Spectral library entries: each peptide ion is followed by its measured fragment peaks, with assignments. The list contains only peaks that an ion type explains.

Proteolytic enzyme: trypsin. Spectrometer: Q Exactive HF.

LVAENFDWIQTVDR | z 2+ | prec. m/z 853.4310
m/z 120.081 (I 15) <immonium F>
m/z 143.118 (I 3) <int(VA-CO)>
m/z 159.092 (I 9) <immonium W>
m/z 171.113 (I 6) <int(VA)>
m/z 173.092 (I 9) <int(AE-CO)>
m/z 173.128 (I 3) <int(TV-CO)>
m/z 175.119 (I 50) <y1>
m/z 183.113 (I 6) <int(TV-H2O)>
m/z 185.165 (I 90) <a2>
m/z 201.088 (I 24) <int(AE)>
m/z 201.122 (I 2) <int(TV)>
m/z 213.160 (I 68) <b2>
m/z 226.082 (I 5) <int(EN-H2O)>
m/z 234.124 (I 6) <int(NF-CO)>
m/z 242.150 (I 2) <int(IQ)>
m/z 244.092 (I 7) <int(EN)>
m/z 262.119 (I 8) <int(NF)>
m/z 263.103 (I 2) <int(FD)>
m/z 273.119 (I 3) <y2-NH3>
m/z 284.198 (I 20) <b3>
m/z 290.146 (I 17) <y2>
m/z 300.155 (I 3) <int(VAE)>
m/z 302.114 (I 2) <int(DW)>
m/z 315.130 (I 19) <int(AEN)>
m/z 377.144 (I 6) <int(NFD)>
m/z 385.245 (I 2) <a4>
m/z 389.215 (I 13) <y3>
m/z 413.240 (I 5) <b4>
m/z 449.183 (I 3) <int(FDW)>
m/z 462.200 (I 3) <int(AENF)>
m/z 490.262 (I 39) <y4>
m/z 510.258 (I 12) <b5-NH3>
m/z 563.225 (I 2) <int(NFDW)>
m/z 600.310 (I 9) <y5-H2O>
m/z 601.299 (I 11) <y5-NH3>
m/z 618.321 (I 51) <y5>
m/z 657.331 (I 2) <b6-NH3>
m/z 731.406 (I 57) <y6>
m/z 917.485 (I 100) <y7>
m/z 1014.492 (I 3) <y8-H2O>
m/z 1032.512 (I 98) <y8>
m/z 1179.581 (I 57) <y9>
m/z 1275.607 (I 2) <y10-H2O>
m/z 1276.598 (I 11) <y10-NH3>
m/z 1293.622 (I 68) <y10>
m/z 1422.663 (I 33) <y11>
m/z 1475.683 (I 3) <y12-H2O>
m/z 1476.668 (I 8) <y12-NH3>
m/z 1493.705 (I 84) <y12>
Match probability: 0.99

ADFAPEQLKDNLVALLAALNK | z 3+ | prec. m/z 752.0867
m/z 157.134 (I 8) <int(AL-CO)>
m/z 159.077 (I 4) <a2>
m/z 185.129 (I 15) <int(AL)>
m/z 187.071 (I 17) <b2>
m/z 191.118 (I 13) <int(FA-CO)>
m/z 199.108 (I 9) <int(PE-CO)>
m/z 199.181 (I 5) <int(LL-CO)>
m/z 209.093 (I 4) <int(PE-H2O)>
m/z 219.114 (I 9) <int(FA)>
m/z 227.103 (I 20) <int(PE)>
m/z 227.176 (I 8) <int(LL)>
m/z 228.134 (I 11) <int(NL)>
m/z 235.108 (I 8) <int(DF-CO)>
m/z 243.148 (I 5) <y2-H2O>
m/z 244.129 (I 22) <y2-NH3>
m/z 256.165 (I 14) <int(LAA)>
m/z 258.108 (I 4) <int(EQ)>
m/z 261.156 (I 51) <y2>
m/z 263.103 (I 12) <int(DF)>
m/z 298.213 (I 12) <int(ALL)>
m/z 306.145 (I 5) <a3>
m/z 316.128 (I 8) <b3-H2O>
m/z 327.203 (I 15) <int(NLV)>
m/z 334.140 (I 100) <b3>
m/z 355.161 (I 60) <int(PEQ)>
m/z 357.213 (I 4) <y3-NH3>
m/z 369.250 (I 22) <int(ALLA)>
m/z 374.241 (I 29) <y3>
m/z 377.183 (I 12) <a4>
m/z 405.176 (I 23) <b4>
m/z 426.199 (I 3) <int(APEQ)>
m/z 445.277 (I 37) <y4>
m/z 468.248 (I 28) <int(PEQL)>
m/z 471.258 (I 4) <int(LKDN)>
m/z 516.315 (I 58) <y5>
m/z 596.342 (I 13) <int(PEQLK)>
m/z 615.299 (I 4) <b11²⁺>
m/z 629.400 (I 50) <y6>
m/z 671.837 (I 9) <b12²⁺>
m/z 711.365 (I 5) <int(PEQLKD)>
m/z 742.484 (I 42) <y7>
m/z 803.482 (I 3) <y15-H2O²⁺>
m/z 812.492 (I 3) <y15²⁺>
m/z 813.520 (I 96) <y8>
m/z 872.425 (I 3) <b8>
m/z 877.012 (I 3) <y16²⁺>
m/z 912.591 (I 34) <y9>
m/z 917.026 (I 10) <y17-NH3²⁺>
m/z 925.545 (I 46) <y17²⁺>
m/z 961.062 (I 5) <y18²⁺>
m/z 1115.555 (I 4) <b10>
m/z 1139.701 (I 4) <y11>
m/z 1229.580 (I 15) <b11>
m/z 1254.734 (I 17) <y12>
m/z 1342.660 (I 9) <b12>
m/z 1382.829 (I 12) <y13>
Match probability: 0.99

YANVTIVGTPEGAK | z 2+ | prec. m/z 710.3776
m/z 129.102 (I 9) <y1-H2O>
m/z 130.087 (I 3) <y1-NH3>
m/z 136.076 (I 65) <immonium Y>
m/z 147.113 (I 6) <y1>
m/z 185.165 (I 2) <int(IV-CO)>
m/z 186.088 (I 10) <int(AN)>
m/z 186.124 (I 30) <int(NV-CO)>
m/z 187.145 (I 5) <int(TI-CO)>
m/z 199.108 (I 1) <int(TP)>
m/z 201.124 (I 3) <y2-NH3>
m/z 207.113 (I 34) <a2>
m/z 213.160 (I 2) <int(IV)>
m/z 214.118 (I 11) <int(NV)>
m/z 215.140 (I 5) <int(TI)>
m/z 218.150 (I 4) <y2>
m/z 227.103 (I 6) <int(PE)>
m/z 235.108 (I 43) <b2>
m/z 257.161 (I 1) <y3-H2O>
m/z 258.145 (I 1) <y3-NH3>
m/z 275.171 (I 20) <y3>
m/z 284.124 (I 6) <int(PEG)>
m/z 285.155 (I 7) <int(ANV)>
m/z 296.198 (I 3) <int(VTI-H2O)>
m/z 297.156 (I 13) <int(NVT-H2O)>
m/z 314.209 (I 1) <int(VTI)>
m/z 315.167 (I 6) <int(NVT)>
m/z 321.156 (I 3) <a3>
m/z 349.151 (I 75) <b3>
m/z 355.161 (I 10) <int(PEGA)>
m/z 386.204 (I 4) <y4-H2O>
m/z 404.212 (I 3) <y4>
m/z 420.224 (I 20) <a4>
m/z 448.219 (I 10) <b4>
m/z 483.258 (I 9) <y5-H2O>
m/z 501.267 (I 100) <y5>
m/z 521.276 (I 1) <a5>
m/z 531.255 (I 10) <b5-H2O>
m/z 532.236 (I 5) <b5-NH3>
m/z 549.268 (I 8) <b5>
m/z 584.305 (I 4) <y6-H2O>
m/z 602.317 (I 14) <y6>
m/z 641.325 (I 13) <y7-H2O>
m/z 644.343 (I 7) <b6-H2O>
m/z 645.332 (I 5) <b6-NH3>
m/z 659.337 (I 68) <y7>
m/z 662.349 (I 3) <b6>
m/z 740.399 (I 10) <y8-H2O>
m/z 758.405 (I 83) <y8>
m/z 853.474 (I 4) <y9-H2O>
m/z 871.490 (I 45) <y9>
m/z 954.525 (I 11) <y10-H2O>
m/z 972.536 (I 94) <y10>
m/z 1053.596 (I 2) <y11-H2O>
m/z 1071.607 (I 12) <y11>
m/z 1185.655 (I 8) <y12>
Match probability: 0.99

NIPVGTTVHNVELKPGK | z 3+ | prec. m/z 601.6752
m/z 129.102 (I 46) <y1-H2O>
m/z 130.087 (I 10) <y1-NH3>
m/z 147.113 (I 17) <y1>
m/z 155.081 (I 5) <int(PG)>
m/z 169.134 (I 39) <int(PV-CO)>
m/z 183.113 (I 21) <int(TV-H2O)>
m/z 183.150 (I 4) <int(IP-CO)>
m/z 186.124 (I 5) <y2-H2O>
m/z 197.128 (I 12) <int(PV)>
m/z 200.140 (I 100) <a2>
m/z 201.124 (I 2) <int(TV)>
m/z 204.134 (I 13) <y2>
m/z 211.145 (I 2) <int(IP)>
m/z 214.118 (I 4) <int(NV)>
m/z 226.155 (I 9) <int(KP)>
m/z 228.134 (I 13) <b2>
m/z 229.117 (I 2) <int(VE)>
m/z 242.186 (I 2) <int(LK)>
m/z 252.109 (I 4) <int(HN)>
m/z 254.151 (I 7) <int(PVG)>
m/z 283.176 (I 8) <y3-H2O>
m/z 301.187 (I 82) <y3>
m/z 343.162 (I 5) <int(NVE)>
m/z 351.176 (I 4) <int(VHN)>
m/z 355.197 (I 3) <int(PVGT)>
m/z 429.282 (I 9) <y4>
m/z 456.245 (I 6) <int(NVEL)>
m/z 480.219 (I 5) <int(HNVE)>
m/z 511.292 (I 9) <y9²⁺>
m/z 525.969 (I 10) <y15³⁺>
m/z 542.366 (I 6) <y5>
m/z 555.311 (I 4) <int(PVGTTV)>
m/z 611.351 (I 2) <y11²⁺>
m/z 671.410 (I 8) <y6>
m/z 681.387 (I 8) <y13-H2O²⁺>
m/z 681.879 (I 6) <y13-NH3²⁺>
m/z 690.386 (I 29) <y13²⁺>
m/z 739.922 (I 13) <y14²⁺>
m/z 779.439 (I 5) <y15-H2O²⁺>
m/z 788.447 (I 32) <y15²⁺>
m/z 884.524 (I 9) <y8>
m/z 1021.583 (I 16) <y9>
m/z 1120.638 (I 4) <y10>
Match probability: 0.99